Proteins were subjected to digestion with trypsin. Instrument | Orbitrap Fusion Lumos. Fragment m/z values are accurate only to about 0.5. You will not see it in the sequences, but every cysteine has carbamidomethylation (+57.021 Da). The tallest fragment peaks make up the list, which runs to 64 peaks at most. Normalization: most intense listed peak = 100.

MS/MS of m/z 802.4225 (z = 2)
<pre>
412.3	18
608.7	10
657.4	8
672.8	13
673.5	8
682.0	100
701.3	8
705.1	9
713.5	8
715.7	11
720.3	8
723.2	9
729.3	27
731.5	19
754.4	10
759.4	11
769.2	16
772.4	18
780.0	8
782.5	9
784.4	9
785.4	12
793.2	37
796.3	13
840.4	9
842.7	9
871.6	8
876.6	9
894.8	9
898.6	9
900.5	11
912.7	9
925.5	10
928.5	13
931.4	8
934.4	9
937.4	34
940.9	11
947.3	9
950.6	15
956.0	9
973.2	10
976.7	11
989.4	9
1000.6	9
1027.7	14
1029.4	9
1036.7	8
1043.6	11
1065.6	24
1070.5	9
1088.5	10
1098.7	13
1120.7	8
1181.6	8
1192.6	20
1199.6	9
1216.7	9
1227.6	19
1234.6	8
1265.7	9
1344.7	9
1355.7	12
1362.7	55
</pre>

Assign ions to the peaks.
y4 (412.3), y8 (937.4), y9 +K (1065.6), y11 +SI (1265.7), y12 +P (1362.7), y12^2+ (682.0), y13^2+ +V (731.5), b11 (1192.6), y12-18 (1344.7), parent-18^2+ (793.2)

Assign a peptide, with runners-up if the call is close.
  AAVPSIKHCLDHGAK, 0.99